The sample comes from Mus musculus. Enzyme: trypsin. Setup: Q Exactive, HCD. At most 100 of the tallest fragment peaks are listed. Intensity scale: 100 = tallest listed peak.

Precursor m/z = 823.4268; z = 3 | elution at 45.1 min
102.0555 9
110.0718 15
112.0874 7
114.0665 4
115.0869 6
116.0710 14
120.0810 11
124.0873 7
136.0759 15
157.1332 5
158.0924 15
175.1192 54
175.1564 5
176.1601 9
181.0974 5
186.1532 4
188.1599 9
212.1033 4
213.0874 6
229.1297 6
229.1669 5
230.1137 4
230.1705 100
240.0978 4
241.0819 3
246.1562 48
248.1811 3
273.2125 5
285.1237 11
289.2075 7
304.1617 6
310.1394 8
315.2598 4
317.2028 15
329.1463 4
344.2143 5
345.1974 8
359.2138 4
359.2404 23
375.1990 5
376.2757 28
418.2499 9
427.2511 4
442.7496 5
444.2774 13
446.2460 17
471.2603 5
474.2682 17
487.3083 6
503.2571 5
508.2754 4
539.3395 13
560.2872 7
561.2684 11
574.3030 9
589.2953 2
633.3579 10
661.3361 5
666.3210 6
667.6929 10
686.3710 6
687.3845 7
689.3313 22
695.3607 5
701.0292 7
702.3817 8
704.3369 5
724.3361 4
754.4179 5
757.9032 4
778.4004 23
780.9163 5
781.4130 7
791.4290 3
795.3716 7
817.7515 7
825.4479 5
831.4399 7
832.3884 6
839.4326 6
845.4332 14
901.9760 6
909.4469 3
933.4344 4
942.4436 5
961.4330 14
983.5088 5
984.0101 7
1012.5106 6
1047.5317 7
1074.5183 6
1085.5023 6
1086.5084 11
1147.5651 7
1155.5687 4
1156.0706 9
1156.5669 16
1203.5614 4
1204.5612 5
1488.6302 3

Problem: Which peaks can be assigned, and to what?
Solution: 175.12 y1; 246.16 y2; 375.20 y3; 503.26 y4; 666.32 y5; 633.36 y8^2+; 754.42 y10^2+; 317.20 b1; 446.25 b2; 560.29 b3; 689.33 b4; 832.39 b5; 961.43 b6; 1074.52 b7; 1203.56 b8; 780.92 b9^2+; 845.43 b10^2+; 901.98 b11^2+; 983.51 b12^2+; 1047.53 b13^2+; 158.09 y1-NH3; 229.13 y2-NH3; 289.21 a1; 418.25 a2; 661.34 a4; 933.43 a6; 817.75 precursor-NH3^3+; 329.15 internal QEA; 102.06 imm E; 112.09 imm R-NH3; 136.08 imm Y; 230.17 cleaved tag; 781.41 b9^2+ 13C; 984.01 b12^2+ 13C; 1204.56 b8 13C

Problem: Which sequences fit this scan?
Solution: [TMT6plex]-SENEE[Methyl]ELEK[TMT6plex]ELYQEAR
Conf.: probable, 85%

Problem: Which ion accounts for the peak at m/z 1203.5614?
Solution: At m/z 1203.5614 the ion is b8, which denotes the first 8 residues (SENEEELE), charge 1+.

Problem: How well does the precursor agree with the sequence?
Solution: The mass error is +4.1 ppm, as the calculated m/z is 823.4234.